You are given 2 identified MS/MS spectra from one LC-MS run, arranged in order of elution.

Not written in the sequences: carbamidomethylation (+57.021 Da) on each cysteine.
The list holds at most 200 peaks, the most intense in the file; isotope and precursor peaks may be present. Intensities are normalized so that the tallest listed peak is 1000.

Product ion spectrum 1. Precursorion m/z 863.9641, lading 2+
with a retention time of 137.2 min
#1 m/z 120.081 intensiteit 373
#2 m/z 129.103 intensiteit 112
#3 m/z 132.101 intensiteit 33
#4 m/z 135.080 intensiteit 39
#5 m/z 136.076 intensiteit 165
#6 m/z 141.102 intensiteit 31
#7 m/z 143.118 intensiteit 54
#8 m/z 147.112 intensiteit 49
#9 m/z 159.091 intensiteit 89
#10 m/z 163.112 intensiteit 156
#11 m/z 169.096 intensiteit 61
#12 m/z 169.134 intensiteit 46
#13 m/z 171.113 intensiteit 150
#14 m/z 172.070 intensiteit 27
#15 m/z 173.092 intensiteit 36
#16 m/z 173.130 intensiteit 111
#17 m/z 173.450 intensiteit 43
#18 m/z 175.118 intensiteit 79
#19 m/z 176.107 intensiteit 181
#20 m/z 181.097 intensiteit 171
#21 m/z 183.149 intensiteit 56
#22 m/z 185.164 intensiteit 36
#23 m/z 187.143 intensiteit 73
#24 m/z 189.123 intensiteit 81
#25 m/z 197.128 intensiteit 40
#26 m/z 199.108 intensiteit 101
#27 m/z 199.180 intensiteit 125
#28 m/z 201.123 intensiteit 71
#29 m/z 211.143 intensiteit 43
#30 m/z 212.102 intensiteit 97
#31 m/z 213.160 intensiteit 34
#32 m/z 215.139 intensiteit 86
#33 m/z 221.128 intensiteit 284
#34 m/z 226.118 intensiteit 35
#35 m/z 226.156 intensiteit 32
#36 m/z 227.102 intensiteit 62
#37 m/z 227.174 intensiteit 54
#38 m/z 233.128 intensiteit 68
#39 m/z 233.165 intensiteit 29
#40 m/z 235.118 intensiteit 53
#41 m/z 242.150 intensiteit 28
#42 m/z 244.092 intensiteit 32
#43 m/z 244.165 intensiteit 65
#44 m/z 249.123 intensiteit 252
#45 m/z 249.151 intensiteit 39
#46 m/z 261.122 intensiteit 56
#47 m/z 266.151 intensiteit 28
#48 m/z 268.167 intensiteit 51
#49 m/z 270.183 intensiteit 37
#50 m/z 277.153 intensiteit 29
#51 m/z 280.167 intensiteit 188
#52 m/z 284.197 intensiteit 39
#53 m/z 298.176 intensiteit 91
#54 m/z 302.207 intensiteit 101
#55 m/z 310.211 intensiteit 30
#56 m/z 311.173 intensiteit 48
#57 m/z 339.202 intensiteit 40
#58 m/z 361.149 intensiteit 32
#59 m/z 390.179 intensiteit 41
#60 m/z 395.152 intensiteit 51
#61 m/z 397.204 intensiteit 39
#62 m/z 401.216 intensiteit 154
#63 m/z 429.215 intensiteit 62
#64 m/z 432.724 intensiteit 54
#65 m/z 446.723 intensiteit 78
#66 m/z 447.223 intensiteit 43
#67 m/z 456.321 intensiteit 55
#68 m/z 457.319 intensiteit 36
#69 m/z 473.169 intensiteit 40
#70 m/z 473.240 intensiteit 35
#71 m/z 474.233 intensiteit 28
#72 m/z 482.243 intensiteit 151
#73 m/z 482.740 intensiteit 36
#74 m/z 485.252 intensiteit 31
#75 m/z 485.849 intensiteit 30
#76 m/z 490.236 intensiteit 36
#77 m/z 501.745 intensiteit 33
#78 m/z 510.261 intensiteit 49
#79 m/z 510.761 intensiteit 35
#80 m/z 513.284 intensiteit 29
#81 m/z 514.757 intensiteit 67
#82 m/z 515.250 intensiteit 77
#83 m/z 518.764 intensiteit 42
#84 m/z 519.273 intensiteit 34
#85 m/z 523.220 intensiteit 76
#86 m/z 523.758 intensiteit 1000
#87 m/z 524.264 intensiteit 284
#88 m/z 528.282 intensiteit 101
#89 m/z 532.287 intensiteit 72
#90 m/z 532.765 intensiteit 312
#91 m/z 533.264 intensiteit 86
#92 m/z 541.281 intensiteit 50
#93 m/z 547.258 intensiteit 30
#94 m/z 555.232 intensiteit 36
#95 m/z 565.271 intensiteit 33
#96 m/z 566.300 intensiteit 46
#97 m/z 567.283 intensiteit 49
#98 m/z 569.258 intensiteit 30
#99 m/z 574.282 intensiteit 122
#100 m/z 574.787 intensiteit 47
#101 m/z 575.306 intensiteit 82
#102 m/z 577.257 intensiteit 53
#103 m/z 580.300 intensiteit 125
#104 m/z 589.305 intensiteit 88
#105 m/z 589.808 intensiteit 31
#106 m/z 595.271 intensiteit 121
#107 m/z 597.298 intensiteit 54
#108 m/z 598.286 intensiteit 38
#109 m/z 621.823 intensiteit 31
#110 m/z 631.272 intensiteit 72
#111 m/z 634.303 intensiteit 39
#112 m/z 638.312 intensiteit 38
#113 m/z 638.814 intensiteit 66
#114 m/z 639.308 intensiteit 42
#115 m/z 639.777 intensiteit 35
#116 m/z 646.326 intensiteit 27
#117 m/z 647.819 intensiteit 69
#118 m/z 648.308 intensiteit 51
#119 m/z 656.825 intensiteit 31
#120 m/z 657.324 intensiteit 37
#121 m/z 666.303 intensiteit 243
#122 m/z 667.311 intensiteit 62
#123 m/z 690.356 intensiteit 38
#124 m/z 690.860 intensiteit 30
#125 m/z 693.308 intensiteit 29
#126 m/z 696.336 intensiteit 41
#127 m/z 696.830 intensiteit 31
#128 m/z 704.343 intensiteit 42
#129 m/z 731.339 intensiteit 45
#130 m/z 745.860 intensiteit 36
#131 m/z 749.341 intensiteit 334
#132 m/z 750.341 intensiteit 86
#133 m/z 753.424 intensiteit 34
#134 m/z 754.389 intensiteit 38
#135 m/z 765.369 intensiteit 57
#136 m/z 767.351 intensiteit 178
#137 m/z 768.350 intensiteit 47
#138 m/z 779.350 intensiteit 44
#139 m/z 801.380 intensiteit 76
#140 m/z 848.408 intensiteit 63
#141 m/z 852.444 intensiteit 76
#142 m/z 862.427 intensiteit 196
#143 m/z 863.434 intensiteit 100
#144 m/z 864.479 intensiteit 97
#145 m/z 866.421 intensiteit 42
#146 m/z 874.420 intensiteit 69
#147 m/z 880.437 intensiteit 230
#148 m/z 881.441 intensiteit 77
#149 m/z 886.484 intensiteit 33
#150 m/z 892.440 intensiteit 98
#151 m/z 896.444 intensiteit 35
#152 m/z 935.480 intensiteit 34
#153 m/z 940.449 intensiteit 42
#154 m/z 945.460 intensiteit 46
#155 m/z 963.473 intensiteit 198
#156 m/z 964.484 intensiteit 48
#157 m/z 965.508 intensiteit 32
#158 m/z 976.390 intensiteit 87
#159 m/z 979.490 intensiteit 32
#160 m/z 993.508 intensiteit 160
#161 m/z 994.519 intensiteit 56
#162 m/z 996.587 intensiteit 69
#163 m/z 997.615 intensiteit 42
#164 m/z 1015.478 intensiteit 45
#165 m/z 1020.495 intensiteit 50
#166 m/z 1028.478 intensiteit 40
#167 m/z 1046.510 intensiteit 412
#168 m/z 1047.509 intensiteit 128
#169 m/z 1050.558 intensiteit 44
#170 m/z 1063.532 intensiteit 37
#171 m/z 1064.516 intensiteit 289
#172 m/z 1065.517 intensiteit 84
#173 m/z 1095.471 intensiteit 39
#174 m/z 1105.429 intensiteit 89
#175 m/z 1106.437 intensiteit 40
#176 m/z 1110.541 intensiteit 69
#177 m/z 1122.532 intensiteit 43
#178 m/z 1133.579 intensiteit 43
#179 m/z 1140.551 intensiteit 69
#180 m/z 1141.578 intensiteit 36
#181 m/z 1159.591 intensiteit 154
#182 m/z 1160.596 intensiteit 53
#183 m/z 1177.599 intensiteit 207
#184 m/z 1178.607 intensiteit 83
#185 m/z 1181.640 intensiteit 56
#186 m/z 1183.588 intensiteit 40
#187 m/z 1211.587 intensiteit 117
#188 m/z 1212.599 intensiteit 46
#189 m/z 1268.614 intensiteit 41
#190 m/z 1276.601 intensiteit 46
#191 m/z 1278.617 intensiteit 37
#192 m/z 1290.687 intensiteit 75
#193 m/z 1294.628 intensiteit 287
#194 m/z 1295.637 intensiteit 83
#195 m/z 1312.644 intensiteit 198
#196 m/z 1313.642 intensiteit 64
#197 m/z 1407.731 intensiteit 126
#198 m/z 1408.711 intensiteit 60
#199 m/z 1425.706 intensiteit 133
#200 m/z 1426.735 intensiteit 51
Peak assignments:
120.081 → Imm-F
132.101 → y1
171.113 → y2-H2O
189.123 → y2
221.128 → a2
249.123 → b2
284.197 → y3-H2O
302.207 → y3
429.215 → b4-H2O
528.282 → b5-H2O
647.819 → b12-H2O 2+
656.825 → b12 2+
657.324 → b12 2+ isotope
1122.532 → b10-H2O
1140.551 → b10
1181.640 → y11
1183.588 → a11
1211.587 → b11
1212.599 → b11 isotope
1294.628 → b12-H2O
1295.637 → b12-H2O isotope
1312.644 → b12
1313.642 → b12 isotope
Interpretation: FTPTVPHCSLATLIGL
Conf.: highly likely, 90%
PTMs: only the fixed ones | Calculated monoisotopic mass: 1725.9124 Da | Neutral mass: 1725.914 Da | Residues the ladder does not order: F1-T2, P3-V5, P6-L10

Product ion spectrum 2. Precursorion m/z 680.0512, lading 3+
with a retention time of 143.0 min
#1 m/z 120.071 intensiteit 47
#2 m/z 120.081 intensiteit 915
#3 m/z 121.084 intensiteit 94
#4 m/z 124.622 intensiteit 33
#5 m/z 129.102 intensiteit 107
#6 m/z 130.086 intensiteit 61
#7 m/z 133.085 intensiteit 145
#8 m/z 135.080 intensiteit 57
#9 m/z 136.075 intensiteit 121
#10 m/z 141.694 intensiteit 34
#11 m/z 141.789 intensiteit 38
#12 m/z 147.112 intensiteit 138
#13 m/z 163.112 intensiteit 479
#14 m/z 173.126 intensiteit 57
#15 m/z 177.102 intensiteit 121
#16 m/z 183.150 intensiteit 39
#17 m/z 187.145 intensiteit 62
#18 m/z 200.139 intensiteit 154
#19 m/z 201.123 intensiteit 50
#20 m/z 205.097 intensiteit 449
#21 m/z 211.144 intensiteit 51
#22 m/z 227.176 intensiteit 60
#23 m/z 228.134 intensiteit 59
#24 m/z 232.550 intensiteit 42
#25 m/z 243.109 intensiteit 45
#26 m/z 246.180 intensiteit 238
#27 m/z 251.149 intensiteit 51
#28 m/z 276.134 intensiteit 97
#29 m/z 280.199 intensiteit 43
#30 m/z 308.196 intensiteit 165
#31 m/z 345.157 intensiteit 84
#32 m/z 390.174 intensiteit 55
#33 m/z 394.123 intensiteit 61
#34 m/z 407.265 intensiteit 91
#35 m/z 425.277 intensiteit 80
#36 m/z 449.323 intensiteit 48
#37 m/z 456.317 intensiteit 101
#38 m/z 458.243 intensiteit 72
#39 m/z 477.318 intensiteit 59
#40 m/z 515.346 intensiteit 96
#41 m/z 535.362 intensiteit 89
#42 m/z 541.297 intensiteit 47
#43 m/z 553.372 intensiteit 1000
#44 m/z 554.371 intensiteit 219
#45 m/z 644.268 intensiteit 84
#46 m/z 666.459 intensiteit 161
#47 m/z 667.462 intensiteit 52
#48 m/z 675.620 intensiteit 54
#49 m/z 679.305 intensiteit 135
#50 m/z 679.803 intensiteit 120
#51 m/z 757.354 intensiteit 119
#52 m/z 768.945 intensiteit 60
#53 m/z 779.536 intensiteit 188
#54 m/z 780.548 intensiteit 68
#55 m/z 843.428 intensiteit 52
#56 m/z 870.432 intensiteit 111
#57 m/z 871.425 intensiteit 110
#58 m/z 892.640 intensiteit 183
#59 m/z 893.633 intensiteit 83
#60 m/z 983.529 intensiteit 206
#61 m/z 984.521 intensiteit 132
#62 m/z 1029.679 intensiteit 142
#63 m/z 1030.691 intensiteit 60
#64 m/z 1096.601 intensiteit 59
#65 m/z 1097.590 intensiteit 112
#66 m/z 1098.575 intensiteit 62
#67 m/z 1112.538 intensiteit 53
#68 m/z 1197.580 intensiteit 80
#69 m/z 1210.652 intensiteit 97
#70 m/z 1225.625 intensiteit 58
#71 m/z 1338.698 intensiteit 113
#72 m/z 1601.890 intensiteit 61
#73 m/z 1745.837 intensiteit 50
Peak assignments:
120.081 → Imm-F
121.084 → Imm-F isotope
129.102 → y1-H2O
130.086 → y1-NH3
136.075 → Imm-Y
147.112 → y1
177.102 → a2
183.150 → int. LP-CO
200.139 → int. NL-CO
205.097 → b2
211.144 → int. LP
227.176 → int. LL
228.134 → int. NL
243.109 → int. GAN
246.180 → y2
251.149 → int. LH
276.134 → b3
308.196 → int. LPP
390.174 → b4
394.123 → int. DDY
407.265 → int. PPIV
456.317 → y4
477.318 → int. LHLL
515.346 → y9 2+
553.372 → y5
554.371 → y5 isotope
666.459 → y6
667.462 → y6 isotope
779.536 → y7
1029.679 → y9
1030.691 → y9 isotope
Interpretation: FGANLDDYLHLLLPPIVK
Conf.: almost certain, 99%
PTMs: none | Calculated monoisotopic mass: 2037.1299 Da | Neutral mass: 2037.132 Da | Residues the ladder does not order: F1-G2, L5-L9, H10-L11, P15-I16

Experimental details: The sample was obtained from Homo sapiens. The study asks how the antiviral protein viperin affects cholesterol biosynthesis and which proteins it binds. FLAG-tagged viperin or empty vector was expressed in HEK293T cells, and anti-FLAG immunoprecipitates were analysed by label-free proteomics in triplicate to define the viperin interactome. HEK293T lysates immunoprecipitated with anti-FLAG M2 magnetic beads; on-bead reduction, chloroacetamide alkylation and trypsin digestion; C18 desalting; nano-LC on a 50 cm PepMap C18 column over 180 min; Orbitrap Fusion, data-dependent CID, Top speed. Sample conditions: strain: HEK293T; material: cells; genotype: 3x-FLAG-viperin overexpression; treatment: anti-FLAG pull-down; extract: anti-FLAG immunoprecipitation. The protease here was trypsin. Instrument: Orbitrap Fusion; fragmentation: HCD.